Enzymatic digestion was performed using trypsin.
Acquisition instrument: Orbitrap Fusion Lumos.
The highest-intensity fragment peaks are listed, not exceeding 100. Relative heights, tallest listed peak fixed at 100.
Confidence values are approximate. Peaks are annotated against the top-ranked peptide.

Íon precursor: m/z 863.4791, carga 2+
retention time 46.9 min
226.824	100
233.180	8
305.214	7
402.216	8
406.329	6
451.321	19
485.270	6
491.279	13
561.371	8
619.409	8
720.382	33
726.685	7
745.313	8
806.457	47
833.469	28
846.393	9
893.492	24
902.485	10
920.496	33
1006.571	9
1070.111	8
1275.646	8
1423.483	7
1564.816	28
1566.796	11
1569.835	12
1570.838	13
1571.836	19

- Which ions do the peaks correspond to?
  305.214 [tag ion], 451.321 [y1], 491.279 [b2], 720.382 [b4], 806.457 [y4], 833.469 [b5], 893.492 [y5], 902.485 [b6-H2O], 920.496 [b6], 1006.571 [y6], 1275.646 [b9]

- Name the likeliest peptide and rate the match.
  - [TMTpro]-GETQLSPEEK[TMTpro] - 0.99

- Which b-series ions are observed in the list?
  b2, b4, b5, b6 and b9.

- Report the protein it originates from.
  DNA-directed RNA polymerase subunit beta (rpoB, Q6MJ09), residues 913 to 922.

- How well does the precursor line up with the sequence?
  Since the calculated m/z is 863.4794, the error works out to -0.3 ppm.